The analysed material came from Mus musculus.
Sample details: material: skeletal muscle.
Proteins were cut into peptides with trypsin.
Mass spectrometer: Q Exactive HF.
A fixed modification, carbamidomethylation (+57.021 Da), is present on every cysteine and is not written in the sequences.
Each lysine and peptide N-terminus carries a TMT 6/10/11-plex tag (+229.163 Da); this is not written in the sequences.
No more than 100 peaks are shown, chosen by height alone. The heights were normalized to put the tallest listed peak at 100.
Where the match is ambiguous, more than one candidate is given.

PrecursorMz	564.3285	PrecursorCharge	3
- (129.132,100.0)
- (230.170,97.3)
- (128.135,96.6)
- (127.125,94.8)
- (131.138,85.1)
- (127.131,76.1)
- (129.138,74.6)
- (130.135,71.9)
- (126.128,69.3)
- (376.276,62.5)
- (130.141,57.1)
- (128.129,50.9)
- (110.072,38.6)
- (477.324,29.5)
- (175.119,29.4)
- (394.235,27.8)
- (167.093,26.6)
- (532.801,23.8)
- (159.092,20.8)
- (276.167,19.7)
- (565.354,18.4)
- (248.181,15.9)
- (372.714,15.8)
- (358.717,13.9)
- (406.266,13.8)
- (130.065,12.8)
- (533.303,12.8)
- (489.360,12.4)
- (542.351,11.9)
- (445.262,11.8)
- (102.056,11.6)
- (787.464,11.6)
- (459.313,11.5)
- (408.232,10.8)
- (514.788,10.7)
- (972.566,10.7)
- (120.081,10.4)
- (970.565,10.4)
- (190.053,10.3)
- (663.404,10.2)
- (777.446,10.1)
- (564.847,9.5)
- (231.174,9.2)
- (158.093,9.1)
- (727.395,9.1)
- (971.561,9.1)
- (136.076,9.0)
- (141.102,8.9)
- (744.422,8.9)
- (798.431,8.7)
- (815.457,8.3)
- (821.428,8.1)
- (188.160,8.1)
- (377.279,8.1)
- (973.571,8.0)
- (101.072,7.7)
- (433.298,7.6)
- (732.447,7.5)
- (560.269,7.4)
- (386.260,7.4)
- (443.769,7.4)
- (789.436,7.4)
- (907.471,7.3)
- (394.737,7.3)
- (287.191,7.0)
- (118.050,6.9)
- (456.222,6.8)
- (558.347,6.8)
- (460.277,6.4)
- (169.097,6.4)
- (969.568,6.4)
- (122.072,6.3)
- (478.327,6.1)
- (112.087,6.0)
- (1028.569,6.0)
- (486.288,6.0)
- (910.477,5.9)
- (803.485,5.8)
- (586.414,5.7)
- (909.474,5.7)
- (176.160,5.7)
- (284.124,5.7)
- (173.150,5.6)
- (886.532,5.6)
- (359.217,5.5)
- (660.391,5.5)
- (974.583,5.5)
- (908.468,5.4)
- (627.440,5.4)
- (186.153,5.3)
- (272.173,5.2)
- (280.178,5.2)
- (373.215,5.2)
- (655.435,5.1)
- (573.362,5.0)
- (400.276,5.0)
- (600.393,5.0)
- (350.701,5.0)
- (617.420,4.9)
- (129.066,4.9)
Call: RETQAVNWTK, probability 99%
Mods: only the fixed ones
Error: +4.1 ppm
Species: Mus musculus
Measured neutral mass: 1689.964 Da
Order taken from the database: R1-Q4
Assignments: 129.132 reporter ion; 230.170 intact tag; 128.135 reporter ion; 127.125 reporter ion; 131.138 reporter ion; 127.131 reporter ion; 129.138 reporter ion; 130.135 reporter ion; 126.128 reporter ion; 376.276 y1; 130.141 reporter ion; 128.129 reporter ion; 477.324 y2; 159.092 imm W; 372.714 b4²⁺; 102.056 imm E; 787.464 a5; 459.313 y2-H2O; 408.232 b5²⁺; 514.788 b7²⁺; 663.404 y3; 777.446 y4; 231.174 intact tag iso1; 727.395 b4-NH3; 744.422 b4; 798.431 b5-NH3; 815.457 b5; 377.279 y1 iso1; 101.072 imm Q; 478.327 y2 iso1; 112.087 imm R-NH3; 1028.569 b7; 373.215 b4²⁺ iso1